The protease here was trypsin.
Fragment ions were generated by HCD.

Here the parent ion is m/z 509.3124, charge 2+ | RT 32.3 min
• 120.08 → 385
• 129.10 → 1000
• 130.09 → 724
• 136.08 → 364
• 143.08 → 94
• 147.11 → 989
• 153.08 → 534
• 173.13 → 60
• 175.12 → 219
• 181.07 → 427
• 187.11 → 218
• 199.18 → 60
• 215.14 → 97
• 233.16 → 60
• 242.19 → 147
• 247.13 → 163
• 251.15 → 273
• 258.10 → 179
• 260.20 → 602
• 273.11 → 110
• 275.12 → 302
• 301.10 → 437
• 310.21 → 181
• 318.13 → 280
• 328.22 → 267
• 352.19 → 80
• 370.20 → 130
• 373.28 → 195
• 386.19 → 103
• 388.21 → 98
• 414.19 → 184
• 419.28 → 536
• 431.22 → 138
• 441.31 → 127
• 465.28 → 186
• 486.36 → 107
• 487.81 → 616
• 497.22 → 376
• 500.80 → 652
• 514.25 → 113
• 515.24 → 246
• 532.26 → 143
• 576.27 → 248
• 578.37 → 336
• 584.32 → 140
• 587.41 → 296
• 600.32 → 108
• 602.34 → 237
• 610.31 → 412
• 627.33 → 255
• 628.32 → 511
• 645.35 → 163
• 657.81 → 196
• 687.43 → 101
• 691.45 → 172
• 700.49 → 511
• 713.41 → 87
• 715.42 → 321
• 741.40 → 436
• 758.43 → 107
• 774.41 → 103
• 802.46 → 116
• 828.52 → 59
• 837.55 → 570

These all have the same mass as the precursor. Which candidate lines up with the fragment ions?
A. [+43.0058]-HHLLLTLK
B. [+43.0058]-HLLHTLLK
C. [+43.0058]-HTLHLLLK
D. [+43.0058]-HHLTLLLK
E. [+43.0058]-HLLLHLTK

Pick D, [+43.0058]-HHLTLLLK. Tally of matched b and y ions: 10 for A, 8 for B, 10 for C, 14 for D and 4 for E.

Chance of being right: 99%
Interpreted peaks:
m/z 147.11: y1
m/z 260.20: y2
m/z 373.28: y3
m/z 486.36: y4
m/z 587.41: y5
m/z 700.49: y6
m/z 837.55: y7
m/z 419.28: y7^2
m/z 181.07: b1
m/z 318.13: b2
m/z 431.22: b3
m/z 532.26: b4
m/z 645.35: b5
m/z 758.43: b6
m/z 129.10: y1-H2O
m/z 130.09: y1-NH3
m/z 242.19: y2-H2O
m/z 514.25: b4-H2O
m/z 627.33: b5-H2O
m/z 153.08: a1
m/z 500.80: precursor-NH3^2
m/z 215.14: internal LT
m/z 251.15: internal HL
m/z 310.21: internal LTL-H2O
m/z 328.22: internal LTL
m/z 352.19: internal HLT
m/z 441.31: internal LTLL
m/z 465.28: internal HLTL